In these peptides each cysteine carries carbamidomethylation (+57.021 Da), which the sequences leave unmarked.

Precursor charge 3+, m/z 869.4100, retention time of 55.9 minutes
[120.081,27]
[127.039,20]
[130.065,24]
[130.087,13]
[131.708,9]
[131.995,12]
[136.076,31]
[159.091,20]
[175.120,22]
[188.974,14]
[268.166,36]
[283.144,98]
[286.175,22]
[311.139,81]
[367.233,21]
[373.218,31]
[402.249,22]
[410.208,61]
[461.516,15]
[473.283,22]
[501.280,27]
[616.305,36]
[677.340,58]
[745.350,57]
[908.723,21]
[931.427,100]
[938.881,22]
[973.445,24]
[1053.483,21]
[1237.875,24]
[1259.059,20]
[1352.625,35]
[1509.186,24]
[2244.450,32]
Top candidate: FYVVMWKQVTQ[Deamidated]TYWEDQPTR
P(correct): 0.45
Could also be: FYVVMWKQ[Deamidated]VTQTYWEDQPTR (confidence 0.30); FYVVMWKQVTQTYWEDQPTR selected as M+1 (confidence 0.20)
Protein's organism: Homo sapiens | Precursor neutral mass: 2605.208 Da
Fragment matches, taking the likeliest candidate: 120.081 = immonium F; 136.076 = immonium Y; 159.091 = immonium W; 175.120 = y_1; 283.144 = a_2; 311.139 = b_2; 373.218 = y_3; 410.208 = b_3; 501.280 = y_4; 616.305 = y_5; 745.350 = y_6; 931.427 = y_7; 1053.483 = b_16 2+

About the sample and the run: Sample from Homo sapiens. Digestion of the proteins employed trypsin. Fragmentation: HCD.